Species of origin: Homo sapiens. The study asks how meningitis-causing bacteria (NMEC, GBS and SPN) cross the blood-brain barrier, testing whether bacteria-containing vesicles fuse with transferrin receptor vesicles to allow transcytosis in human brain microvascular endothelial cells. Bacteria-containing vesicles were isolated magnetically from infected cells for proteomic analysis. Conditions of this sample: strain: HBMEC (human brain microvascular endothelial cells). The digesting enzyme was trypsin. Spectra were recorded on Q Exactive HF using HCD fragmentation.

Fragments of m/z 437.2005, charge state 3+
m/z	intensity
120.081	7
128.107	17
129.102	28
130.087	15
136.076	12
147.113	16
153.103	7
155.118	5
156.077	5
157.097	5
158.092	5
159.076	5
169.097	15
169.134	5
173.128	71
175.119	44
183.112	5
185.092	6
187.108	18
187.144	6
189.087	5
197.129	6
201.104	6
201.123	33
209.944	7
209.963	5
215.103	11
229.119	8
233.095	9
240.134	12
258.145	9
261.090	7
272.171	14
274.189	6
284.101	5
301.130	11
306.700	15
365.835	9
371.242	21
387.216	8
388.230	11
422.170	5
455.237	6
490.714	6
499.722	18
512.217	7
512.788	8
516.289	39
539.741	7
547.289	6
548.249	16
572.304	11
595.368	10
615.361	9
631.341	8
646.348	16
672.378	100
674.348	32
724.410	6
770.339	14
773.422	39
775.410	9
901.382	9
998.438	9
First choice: VDPPMGEEGNHK
Confidence: 99%
Also possible: none found
Modifications: none | Chemical formula: C54H84N16O20S | Calculated mass: 1308.5769 Da | Error: +2.2 ppm | Matched intensity: 20% | Bond coverage: 6 of 11 | Taxon: Homo sapiens | Neutral mass: 1308.580 Da
Peak labels:
y1-H2O 129.102
y1-NH3 130.087
y1 147.113
a2 187.108
b2 215.103
y10(3+) 365.835
y4 455.237
y9-H2O(2+) 490.714
y9(2+) 499.722
y10-NH3(2+) 539.741
y10(2+) 548.249
y7 770.339
y8 901.382
y9 998.438